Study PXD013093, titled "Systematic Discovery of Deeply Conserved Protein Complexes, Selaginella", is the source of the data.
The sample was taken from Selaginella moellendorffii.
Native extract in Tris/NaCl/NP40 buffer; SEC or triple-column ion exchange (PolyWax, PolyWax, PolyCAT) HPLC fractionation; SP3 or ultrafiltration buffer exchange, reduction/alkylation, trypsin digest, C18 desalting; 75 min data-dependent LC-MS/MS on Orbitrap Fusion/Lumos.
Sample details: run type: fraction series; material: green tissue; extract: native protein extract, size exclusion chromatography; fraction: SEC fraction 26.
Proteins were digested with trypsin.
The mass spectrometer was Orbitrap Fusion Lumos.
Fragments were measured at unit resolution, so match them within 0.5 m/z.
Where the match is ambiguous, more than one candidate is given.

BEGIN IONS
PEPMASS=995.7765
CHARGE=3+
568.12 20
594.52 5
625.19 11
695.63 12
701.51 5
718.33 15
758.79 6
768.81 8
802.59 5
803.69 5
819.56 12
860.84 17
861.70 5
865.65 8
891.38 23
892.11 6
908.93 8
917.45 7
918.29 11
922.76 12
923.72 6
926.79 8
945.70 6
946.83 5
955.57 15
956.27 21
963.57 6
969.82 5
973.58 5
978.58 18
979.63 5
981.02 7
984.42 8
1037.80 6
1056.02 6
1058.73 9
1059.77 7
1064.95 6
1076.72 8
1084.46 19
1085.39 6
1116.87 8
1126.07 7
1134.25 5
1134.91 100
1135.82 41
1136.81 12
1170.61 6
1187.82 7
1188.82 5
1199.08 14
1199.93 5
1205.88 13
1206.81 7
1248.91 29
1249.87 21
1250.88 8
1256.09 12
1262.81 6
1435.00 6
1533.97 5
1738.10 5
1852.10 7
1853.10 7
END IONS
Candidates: {"DSSWNGATGSIEGSTTWNPDGGLTFDGAGK": "99%"}
Mods: none | Matched intensity: 63% | Bonds covered: 14 of 29 | Measured neutral mass: 2984.308 Da
What each peak is: 568.12 (y12²⁺), 594.52 (y6), 625.19 (y13²⁺), 695.63 (y7), 701.51 (b7-NH3), 718.33 (y14²⁺), 768.81 (y15²⁺), 802.59 (b8-NH3), 819.56 (b8), 860.84 (b17-H2O²⁺), 865.65 (y9), 891.38 (y18²⁺), 922.76 (y10), 923.72 (y10 iso1), 926.79 (b18²⁺), 945.70 (b10-H2O), 955.57 (y19²⁺), 963.57 (b10), 1037.80 (y11), 1058.73 (b11-H2O), 1076.72 (b11), 1084.46 (y22²⁺), 1116.87 (y12-H2O), 1134.91 (y23²⁺ or y12), 1205.88 (b12), 1206.81 (b12 iso1), 1248.91 (y13), 1249.87 (y13 iso1), 1262.81 (b13), 1435.00 (y14), 1533.97 (b16-H2O), 1738.10 (b17), 1852.10 (b18), 1853.10 (b18 iso1)